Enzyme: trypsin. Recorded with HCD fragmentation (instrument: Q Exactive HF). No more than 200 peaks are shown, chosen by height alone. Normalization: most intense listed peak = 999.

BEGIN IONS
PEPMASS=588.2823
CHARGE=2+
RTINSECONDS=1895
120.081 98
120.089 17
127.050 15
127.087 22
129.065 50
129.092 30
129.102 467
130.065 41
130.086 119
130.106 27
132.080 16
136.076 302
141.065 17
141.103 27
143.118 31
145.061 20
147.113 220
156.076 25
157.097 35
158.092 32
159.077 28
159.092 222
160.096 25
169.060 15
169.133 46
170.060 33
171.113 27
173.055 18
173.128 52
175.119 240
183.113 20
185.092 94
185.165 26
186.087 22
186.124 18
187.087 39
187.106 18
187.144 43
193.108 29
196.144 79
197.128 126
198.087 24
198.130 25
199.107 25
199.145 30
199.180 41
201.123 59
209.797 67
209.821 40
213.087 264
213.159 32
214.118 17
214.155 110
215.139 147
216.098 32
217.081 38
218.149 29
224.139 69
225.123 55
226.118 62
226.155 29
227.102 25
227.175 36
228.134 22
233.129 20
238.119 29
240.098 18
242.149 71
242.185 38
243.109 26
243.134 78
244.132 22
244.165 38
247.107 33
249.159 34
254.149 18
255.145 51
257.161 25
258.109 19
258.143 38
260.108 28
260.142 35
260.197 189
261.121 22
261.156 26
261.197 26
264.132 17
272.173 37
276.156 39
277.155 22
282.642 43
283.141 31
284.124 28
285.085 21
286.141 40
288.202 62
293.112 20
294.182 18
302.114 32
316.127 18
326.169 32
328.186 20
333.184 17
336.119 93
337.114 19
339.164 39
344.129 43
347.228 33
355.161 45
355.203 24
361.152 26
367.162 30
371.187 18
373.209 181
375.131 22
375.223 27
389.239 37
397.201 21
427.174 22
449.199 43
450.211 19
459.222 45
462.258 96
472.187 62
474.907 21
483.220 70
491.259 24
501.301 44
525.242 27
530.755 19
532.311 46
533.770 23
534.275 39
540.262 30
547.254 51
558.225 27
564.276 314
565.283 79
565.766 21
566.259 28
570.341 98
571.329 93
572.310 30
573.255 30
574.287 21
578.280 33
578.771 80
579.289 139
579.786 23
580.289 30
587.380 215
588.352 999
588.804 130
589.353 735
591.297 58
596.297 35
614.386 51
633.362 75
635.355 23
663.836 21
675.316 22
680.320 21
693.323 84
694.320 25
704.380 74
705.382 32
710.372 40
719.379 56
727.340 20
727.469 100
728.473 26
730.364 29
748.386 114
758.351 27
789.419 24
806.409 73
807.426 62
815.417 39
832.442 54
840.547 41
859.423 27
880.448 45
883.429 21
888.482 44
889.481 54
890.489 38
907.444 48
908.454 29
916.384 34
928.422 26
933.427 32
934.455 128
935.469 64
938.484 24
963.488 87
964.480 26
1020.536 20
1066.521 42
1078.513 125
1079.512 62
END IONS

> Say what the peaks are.
m/z 129.102: y1-H2O+
m/z 213.087: b2+
m/z 147.113: y1+
m/z 260.197: y2+
m/z 579.289: precursor-H2O++
m/z 1078.513: y9+
m/z 130.086: y1-NH3+
m/z 462.258: y4+
m/z 185.092: a2+
m/z 963.488: y8+
m/z 704.380: y6+
m/z 472.187: b4+
m/z 1079.512: y9+ M+1
m/z 591.297: y5+
m/z 832.442: y7+
m/z 344.129: b3+
m/z 815.417: y7-NH3+
m/z 242.185: y2-H2O+
m/z 916.384: b8+
m/z 705.382: y6+ M+1
m/z 580.289: precursor-H2O++ M+2
m/z 375.223: y3+
m/z 130.106: y1-H2O+ M+1
m/z 261.197: y2+ M+1
m/z 579.786: precursor-H2O++ M+1
m/z 375.131: internal DMQ
m/z 530.755: y9-H2O++
m/z 316.127: a3+

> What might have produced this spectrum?
1) PDMQLESDLK (0.90)

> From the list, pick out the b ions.
b2, b3, b4 and b8.

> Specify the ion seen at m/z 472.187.
The peak at m/z 472.187 comes from b4+, that is, the first 4 residues (PDMQ), charge 1+.